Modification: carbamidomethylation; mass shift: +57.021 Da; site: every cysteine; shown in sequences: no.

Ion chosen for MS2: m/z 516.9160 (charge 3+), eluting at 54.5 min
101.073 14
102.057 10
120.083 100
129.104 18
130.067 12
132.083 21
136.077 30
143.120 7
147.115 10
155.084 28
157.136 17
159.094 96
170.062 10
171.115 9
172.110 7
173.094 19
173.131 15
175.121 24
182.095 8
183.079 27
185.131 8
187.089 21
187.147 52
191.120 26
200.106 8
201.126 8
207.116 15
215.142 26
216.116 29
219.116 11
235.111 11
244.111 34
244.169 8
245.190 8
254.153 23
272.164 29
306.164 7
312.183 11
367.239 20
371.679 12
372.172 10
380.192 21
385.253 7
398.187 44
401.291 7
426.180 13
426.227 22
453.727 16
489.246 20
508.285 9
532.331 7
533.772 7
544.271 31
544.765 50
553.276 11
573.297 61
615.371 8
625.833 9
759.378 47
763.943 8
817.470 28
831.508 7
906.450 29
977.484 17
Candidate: EAGWQAFWFNHR
Probability correct: 99%
PTMs: none
Precursor error: +13.1 ppm
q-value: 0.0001
Precursor neutral mass: 1547.726 Da
Order not shown by the fragments: E1-W4
Ions assigned: 120.083 (F immonium), 159.094 (W immonium), 573.297 (y_4+), 544.765 (y_8-NH3++), 759.378 (y_5+), 244.111 (internal GW), 906.450 (y_6+), 216.116 (internal GW-CO), 183.079 (b_2-H2O+), 191.120 (internal AF-CO), 175.121 (y_1+), 426.227 (y_3+), 380.192 (y_5++), 489.246 (y_7++), 173.094 (a_2+), 977.484 (y_7+), 453.727 (y_6++), 101.073 (Q immonium), 426.180 (b_4-H2O+), 371.679 (y_5-NH3++), 219.116 (internal AF), 312.183 (y_2+), 553.276 (y_8++), 372.172 (internal GWQ), 102.057 (a_1+), 200.106 (internal QA), 172.110 (internal QA-CO)

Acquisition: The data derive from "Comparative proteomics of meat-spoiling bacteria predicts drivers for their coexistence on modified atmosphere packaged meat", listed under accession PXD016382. Sample conditions: material: bacterial cells; medium: meat simulation medium; time: exponential growth phase. The peptides result from digestion with trypsin. Which instrument and fragmentation? Q Exactive HF-X and HCD.